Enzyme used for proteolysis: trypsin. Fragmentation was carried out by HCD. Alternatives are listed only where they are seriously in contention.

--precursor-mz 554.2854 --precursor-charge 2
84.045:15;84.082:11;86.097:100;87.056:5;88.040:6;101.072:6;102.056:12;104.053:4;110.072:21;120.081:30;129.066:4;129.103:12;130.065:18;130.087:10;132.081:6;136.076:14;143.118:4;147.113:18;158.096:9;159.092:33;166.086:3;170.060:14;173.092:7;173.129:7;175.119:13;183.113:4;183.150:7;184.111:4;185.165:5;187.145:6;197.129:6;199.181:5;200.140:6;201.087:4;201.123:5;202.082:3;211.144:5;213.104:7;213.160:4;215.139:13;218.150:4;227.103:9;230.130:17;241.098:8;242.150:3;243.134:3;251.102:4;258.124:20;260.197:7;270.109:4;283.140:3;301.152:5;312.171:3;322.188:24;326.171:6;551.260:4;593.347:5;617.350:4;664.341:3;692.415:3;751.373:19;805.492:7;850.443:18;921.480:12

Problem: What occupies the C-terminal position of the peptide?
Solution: Arginine, symbol R.

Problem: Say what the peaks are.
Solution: 175.12 -> y1 +R, 322.19 -> y2 +F, 551.26 -> y4 +ND, 664.34 -> y5 +L, 751.37 -> y6 +S, 850.44 -> y7 +V, 921.48 -> y8 +A, 258.12 -> b2 +WA, 230.13 -> a2, 173.13 -> int SL-CO, 183.11 -> int SL-H2O, 201.12 -> int SL, 86.10 -> L/I immonium, 87.06 -> N immonium, 88.04 -> D immonium, 120.08 -> F immonium, 159.09 -> W immonium

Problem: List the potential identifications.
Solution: WAVSLNDFR
Probability: 0.99
Lower-ranked matches: n/a